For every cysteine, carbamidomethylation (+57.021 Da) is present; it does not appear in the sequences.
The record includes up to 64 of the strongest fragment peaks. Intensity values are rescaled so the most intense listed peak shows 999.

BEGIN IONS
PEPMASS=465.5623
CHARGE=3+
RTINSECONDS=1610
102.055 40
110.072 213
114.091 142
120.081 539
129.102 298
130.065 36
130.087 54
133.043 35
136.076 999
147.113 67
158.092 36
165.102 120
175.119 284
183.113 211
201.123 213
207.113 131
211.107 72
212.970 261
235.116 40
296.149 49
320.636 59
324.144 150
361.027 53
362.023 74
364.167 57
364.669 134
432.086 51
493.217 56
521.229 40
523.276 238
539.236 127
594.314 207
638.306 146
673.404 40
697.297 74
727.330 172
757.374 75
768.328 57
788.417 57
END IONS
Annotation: 175.119 y1 +R | 523.276 y5 | 594.314 y6 +A | 757.374 y7 +Y | 324.144 b2 +HW | 539.236 b4 +TN | 638.306 b5 +V | 158.092 y1-17 | 521.229 b4-18 | 296.149 a2 | 110.072 imm(H) | 136.076 imm(Y)
Peptide: HWTNVYAGGPHR [high, 99%]
Molecular formula: C63H87N21O16; Backbone bonds with an ion: 6 of 11; From protein: E2 ubiquitin-conjugating enzyme (DPMN_115969, A0A9D4QT42); Species: Dreissena polymorpha; Observed mass: 1393.665 Da

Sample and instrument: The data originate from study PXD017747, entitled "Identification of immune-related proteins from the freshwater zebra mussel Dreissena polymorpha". organism=Dreissena polymorpha. Digested with trypsin. The measurements were made on Q Exactive HF.